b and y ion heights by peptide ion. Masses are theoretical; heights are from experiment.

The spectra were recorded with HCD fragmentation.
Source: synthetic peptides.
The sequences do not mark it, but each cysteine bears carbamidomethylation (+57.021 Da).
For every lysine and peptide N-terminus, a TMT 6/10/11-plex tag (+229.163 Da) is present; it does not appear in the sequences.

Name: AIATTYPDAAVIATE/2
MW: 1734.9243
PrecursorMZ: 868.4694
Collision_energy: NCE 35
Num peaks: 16
148.060 7 y1
249.108 16 y2
301.207 7 b1
320.145 3 y3
414.291 8 b2
433.229 1 y4
485.328 10 b3
532.298 4 y5
586.376 15 b4
603.335 8 y6
687.424 44 b5
850.487 100 b6
1062.567 10 b8
1133.604 7 b9
1204.641 17 b10
1303.710 6 b11

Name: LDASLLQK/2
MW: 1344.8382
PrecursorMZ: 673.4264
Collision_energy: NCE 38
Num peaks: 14
343.254 39 b1
376.276 57 y1
458.281 100 b2
504.334 47 y2
529.318 26 b3
616.350 50 b4
617.418 39 y3
729.434 52 b5
730.502 15 y4
817.534 24 y5
842.518 40 b6
888.572 47 y6
970.577 24 b7
1003.599 29 y7

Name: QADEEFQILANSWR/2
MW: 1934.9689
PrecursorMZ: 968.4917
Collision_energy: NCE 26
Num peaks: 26
175.119 25 y1
358.229 51 b1
361.198 6 y2
429.266 22 b2
448.230 9 y3
544.293 100 b3
562.273 11 y4
633.310 18 y5
673.335 19 b4
746.394 19 y6
802.378 25 b5
859.478 11 y7
949.446 13 b6
987.537 8 y8
1077.505 16 b7
1134.605 14 y9
1190.589 18 b8
1263.648 8 y10
1303.673 13 b9
1374.710 9 b10
1392.691 35 y11
1488.753 4 b11
1507.718 9 y12
1575.785 2 b12
1578.755 13 y13
1761.865 2 b13

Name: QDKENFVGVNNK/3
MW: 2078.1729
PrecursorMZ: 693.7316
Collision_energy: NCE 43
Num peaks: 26
120.081 12 imm(F)
358.229 34 b1
376.276 50 y1
415.760 10 b3²⁺
473.256 73 b2
480.282 28 b4²⁺
490.319 33 y2
537.303 100 b5²⁺
604.362 51 y3
610.837 39 b6²⁺
660.372 15 b7²⁺
688.882 24 b8²⁺
703.430 8 y4
738.417 3 b9²⁺
760.451 46 y5
795.438 4 b10²⁺
803.969 5 y10²⁺
830.514 4 b3
852.459 3 b11²⁺
859.520 14 y6
959.556 4 b4
1006.588 4 y7
1073.599 10 b5
1120.631 4 y8
1220.668 6 b6
1376.757 3 b8

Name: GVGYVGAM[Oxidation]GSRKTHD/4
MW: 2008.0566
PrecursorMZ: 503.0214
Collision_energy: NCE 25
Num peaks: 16
386.260 1 b2
392.871 2 y8³⁺
416.550 6 y9³⁺
435.557 27 y10³⁺
443.282 19 b3
468.580 15 y11³⁺
486.775 2 y6²⁺
515.286 9 y7²⁺
580.327 2 b13³⁺
588.803 16 y8²⁺
606.345 60 b4
624.322 11 y9²⁺
652.833 100 y10²⁺
702.367 11 y11²⁺
705.413 9 b5
762.435 5 b6

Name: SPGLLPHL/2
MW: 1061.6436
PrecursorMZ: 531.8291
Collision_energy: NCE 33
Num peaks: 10
269.161 20 y2
317.202 10 b1
366.214 56 y3
466.282 21 b7²⁺
471.276 5 b3
479.298 2 y4
584.361 51 b4
697.445 100 b5
746.456 2 y7
794.497 3 b6